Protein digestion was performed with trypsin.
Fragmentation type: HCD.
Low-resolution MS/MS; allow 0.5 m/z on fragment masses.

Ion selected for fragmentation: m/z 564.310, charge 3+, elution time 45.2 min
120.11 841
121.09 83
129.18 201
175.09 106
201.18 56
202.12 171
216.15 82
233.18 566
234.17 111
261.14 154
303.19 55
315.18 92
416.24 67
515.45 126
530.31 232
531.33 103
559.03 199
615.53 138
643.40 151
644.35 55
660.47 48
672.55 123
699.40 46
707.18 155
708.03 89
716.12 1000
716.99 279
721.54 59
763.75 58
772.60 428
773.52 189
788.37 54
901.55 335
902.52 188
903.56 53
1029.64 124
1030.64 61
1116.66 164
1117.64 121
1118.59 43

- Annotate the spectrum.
    175.09 y1 +R
  303.19 y2 +Q
  416.24 y3 +L
  530.31 y4 +N
  643.40 y5 +I
  901.55 y7 +EE
  1029.64 y8 +K
  1116.66 y9 +S
  559.03 y9 2+
  615.53 y10 2+ +L
  672.55 y11 2+ +N
  716.12 y12 2+ +S
  261.14 b2 +FL
  233.18 a2
  515.45 y8 2+ or y13 3+
  772.60 y13 2+ or y6
  120.11 immonium F
  531.33 y4 13C
  902.52 y7 13C
  1117.64 y9 13C

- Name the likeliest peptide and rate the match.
  FLSNLSKEEINLQR
Match confidence: 0.99

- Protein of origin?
  Microcephalin (MCPH1, Q8NEM0), residues 291 to 304.